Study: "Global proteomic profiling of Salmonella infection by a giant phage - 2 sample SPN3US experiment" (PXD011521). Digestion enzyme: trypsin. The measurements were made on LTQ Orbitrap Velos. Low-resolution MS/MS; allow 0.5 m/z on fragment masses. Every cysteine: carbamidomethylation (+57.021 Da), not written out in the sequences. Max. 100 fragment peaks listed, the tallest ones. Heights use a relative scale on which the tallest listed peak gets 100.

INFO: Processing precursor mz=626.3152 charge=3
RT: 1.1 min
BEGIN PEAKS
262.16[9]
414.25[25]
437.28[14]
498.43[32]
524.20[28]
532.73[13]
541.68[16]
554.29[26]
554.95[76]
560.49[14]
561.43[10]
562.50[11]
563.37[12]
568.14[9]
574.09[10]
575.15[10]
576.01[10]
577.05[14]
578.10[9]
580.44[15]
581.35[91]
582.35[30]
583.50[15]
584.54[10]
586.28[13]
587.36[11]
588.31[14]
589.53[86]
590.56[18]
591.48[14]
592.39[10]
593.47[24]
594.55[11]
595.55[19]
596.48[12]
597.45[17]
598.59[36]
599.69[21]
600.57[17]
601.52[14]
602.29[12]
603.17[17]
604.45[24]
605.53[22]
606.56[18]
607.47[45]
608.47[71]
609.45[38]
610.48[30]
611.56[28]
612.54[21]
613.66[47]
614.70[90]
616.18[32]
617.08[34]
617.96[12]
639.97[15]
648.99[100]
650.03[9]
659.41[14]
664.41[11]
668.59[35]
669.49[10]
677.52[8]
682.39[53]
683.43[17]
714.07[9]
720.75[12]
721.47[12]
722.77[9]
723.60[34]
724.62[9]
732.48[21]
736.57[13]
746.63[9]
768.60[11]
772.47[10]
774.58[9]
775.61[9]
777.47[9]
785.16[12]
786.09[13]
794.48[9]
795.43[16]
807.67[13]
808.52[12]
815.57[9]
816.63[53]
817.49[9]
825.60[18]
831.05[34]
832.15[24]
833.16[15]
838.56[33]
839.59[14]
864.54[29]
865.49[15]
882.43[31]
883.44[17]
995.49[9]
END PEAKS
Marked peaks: 437.28 = y3 | 524.20 = y4 | 581.35 = y5 | 682.39 = y6 | 795.43 = y7 | 562.50 = y10^2 | 732.48 = y14^2 | 825.60 = y16^2 | 414.25 = b4 | 598.59 = b12^2 | 648.99 = b13^2 | 677.52 = b14^2 | 794.48 = b16^2 | 777.47 = y7-H2O | 589.53 = b12-H2O^2 | 668.59 = b14-H2O^2 | 498.43 = y9^2 or b10^2 | 882.43 = y8 or b9 | 995.49 = y9 or b10 | 582.35 = y5 M+1 | 683.43 = y6 M+1
ID: VQGEPVSGQLSLTGSFDR - 0.99
Elemental formula: C80H129N23O29; Mass error: -4.7 ppm; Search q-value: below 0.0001; Residues whose order the peaks leave open: V1-Q2, G3-E4, P5-G8, Q9-S11, D17-R18